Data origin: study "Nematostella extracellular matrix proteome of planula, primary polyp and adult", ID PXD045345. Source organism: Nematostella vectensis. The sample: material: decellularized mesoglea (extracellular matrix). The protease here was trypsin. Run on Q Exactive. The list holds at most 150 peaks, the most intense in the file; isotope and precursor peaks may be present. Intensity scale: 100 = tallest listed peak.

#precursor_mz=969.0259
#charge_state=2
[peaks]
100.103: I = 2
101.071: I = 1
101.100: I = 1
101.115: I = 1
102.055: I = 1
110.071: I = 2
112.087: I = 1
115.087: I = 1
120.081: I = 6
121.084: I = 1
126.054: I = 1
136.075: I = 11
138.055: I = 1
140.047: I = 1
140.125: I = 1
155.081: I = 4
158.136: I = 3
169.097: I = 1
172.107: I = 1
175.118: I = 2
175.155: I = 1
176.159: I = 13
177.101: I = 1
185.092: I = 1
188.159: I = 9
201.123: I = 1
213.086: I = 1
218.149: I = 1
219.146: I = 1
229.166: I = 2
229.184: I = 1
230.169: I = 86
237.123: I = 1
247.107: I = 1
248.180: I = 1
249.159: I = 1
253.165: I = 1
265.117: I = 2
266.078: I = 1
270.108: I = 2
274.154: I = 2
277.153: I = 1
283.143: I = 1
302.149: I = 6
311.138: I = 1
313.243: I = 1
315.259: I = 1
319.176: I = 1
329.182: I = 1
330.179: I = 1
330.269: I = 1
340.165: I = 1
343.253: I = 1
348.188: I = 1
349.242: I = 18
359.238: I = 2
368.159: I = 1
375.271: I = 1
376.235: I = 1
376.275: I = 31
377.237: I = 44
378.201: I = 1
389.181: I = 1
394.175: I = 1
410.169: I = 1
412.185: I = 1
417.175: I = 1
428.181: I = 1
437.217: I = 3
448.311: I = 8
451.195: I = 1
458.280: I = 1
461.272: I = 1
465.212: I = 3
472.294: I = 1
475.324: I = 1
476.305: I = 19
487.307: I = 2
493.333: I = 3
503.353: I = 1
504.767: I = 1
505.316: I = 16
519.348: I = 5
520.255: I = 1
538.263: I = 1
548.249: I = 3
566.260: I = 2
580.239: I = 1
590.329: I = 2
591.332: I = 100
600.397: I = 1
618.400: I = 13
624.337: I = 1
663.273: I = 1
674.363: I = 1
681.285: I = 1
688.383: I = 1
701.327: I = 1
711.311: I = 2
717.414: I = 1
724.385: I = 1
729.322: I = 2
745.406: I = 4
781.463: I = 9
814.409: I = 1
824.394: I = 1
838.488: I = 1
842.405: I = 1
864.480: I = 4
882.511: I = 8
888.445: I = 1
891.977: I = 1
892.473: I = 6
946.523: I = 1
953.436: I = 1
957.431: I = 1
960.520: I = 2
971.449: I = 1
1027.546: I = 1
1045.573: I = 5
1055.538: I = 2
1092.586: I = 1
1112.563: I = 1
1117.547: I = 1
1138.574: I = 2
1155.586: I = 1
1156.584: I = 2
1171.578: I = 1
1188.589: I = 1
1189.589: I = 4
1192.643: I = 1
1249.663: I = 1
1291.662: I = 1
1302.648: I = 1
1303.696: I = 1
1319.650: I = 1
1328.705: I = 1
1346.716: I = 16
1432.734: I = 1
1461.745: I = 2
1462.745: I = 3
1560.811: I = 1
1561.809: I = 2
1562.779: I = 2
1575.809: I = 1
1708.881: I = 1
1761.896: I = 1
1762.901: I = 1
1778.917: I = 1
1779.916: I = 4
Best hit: (+229.16)-FVDPGFYTYLEK(+229.16) (99%)
Formula: C89[13C]8H139N15[15N]2O24; Monoisotopic mass: 1936.0388 Da; Precursor mass error: -0.8 ppm; Share of listed intensity explained: 78%; Organism: Nematostella vectensis; Precursor neutral mass: 1936.037 Da; Stretches of unproven order: none
Fragment matches:
591.332: b3
230.169: intact tag
377.237: b1
376.275: y1
476.305: b2
349.242: a1
505.316: y2
1346.716: y9
618.400: y3
136.075: imm. Y
781.463: y4
448.311: a2
882.511: y5
120.081: imm. F
892.473: b6
302.149: internal PGF
1045.573: y6
745.406: b5
155.081: internal PG
864.480: a6
465.212: internal PGFY
1055.538: b7
270.108: internal DPG
1156.584: b8
729.322: internal PGFYTY
487.307: y2-H2O
265.117: internal YT
566.260: internal PGFYT
1461.745: y10
1138.574: b8-H2O
1249.663: y8
1192.643: y7
1027.546: a7
213.086: internal DP
688.383: b4
1328.705: y9-H2O
247.107: internal YT-H2O
1319.650: b9
417.175: internal DPGF
410.169: internal YTY-H2O
237.123: internal YT-CO
394.175: internal FYT-H2O
1432.734: b10
428.181: internal YTY
283.143: internal FY-CO
185.092: internal DP-CO
368.159: internal GFY
1560.811: y11
311.138: internal FY
102.055: imm. E
717.414: a5
249.159: internal YL-CO
277.153: internal YL
378.201: internal TYL
121.084: imm. F+i
412.185: internal FYT